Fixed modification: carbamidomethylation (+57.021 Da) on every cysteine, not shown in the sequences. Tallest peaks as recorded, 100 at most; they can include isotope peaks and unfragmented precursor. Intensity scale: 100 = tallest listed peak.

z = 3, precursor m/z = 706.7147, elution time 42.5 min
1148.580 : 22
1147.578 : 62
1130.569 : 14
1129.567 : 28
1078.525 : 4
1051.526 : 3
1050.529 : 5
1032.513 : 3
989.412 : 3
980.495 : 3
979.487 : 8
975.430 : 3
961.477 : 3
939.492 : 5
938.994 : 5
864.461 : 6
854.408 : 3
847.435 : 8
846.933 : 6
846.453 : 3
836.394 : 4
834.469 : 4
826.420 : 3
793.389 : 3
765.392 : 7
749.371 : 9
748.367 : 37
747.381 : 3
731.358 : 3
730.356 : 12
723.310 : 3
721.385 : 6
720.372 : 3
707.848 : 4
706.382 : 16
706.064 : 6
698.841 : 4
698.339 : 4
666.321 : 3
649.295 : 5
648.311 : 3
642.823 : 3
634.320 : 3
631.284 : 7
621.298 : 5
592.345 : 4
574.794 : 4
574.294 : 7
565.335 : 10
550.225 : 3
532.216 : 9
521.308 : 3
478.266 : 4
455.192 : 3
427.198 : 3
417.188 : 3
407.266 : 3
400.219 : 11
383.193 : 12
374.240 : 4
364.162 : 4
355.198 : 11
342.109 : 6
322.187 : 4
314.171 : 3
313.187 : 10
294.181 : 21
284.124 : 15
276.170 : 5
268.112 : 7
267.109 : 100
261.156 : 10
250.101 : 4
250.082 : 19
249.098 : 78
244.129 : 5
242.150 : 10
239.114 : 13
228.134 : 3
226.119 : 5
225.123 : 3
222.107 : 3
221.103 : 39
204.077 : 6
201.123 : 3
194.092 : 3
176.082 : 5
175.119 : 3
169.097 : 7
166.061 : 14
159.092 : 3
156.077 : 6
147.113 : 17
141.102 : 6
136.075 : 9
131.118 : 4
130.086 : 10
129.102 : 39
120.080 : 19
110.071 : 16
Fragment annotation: 110.071 = imm. H | 120.080 = imm. F | 129.102 = y1-H2O | 130.086 = y1-NH3 | 147.113 = y1 | 225.123 = b2-NH3 | 242.150 = b2 | 244.129 = y2-NH3 | 261.156 = y2 | 313.187 = b3 | 374.240 = y3 | 521.308 = y4 | 592.345 = y5 | 634.320 = b11-NH3²⁺ | 721.385 = y6 | 834.469 = y7 | 846.933 = y14²⁺ | 847.435 = y14²⁺ iso1 | 938.994 = y16²⁺ | 939.492 = y16²⁺ iso1
Putative peptide: IQAIHFDTTEKLEAFINK
Match probability: 99%
Mods: none
Elemental formula: C97H152N24O29
Calculated mass: 2117.1157 Da
Precursor error: +3.1 ppm
Matched intensity: 19%
Measured neutral mass: 2117.122 Da

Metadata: Source species: Prevotella intermedia ATCC 25611 = DSM 20706. Sample conditions: strain: ATCC 25611; medium: brain-heart infusion and tryptic soy broth with hemin, vitamin K and cysteine; time: 24 h growth. The proteins underwent trypsin digestion. Measured on Orbitrap Fusion Lumos.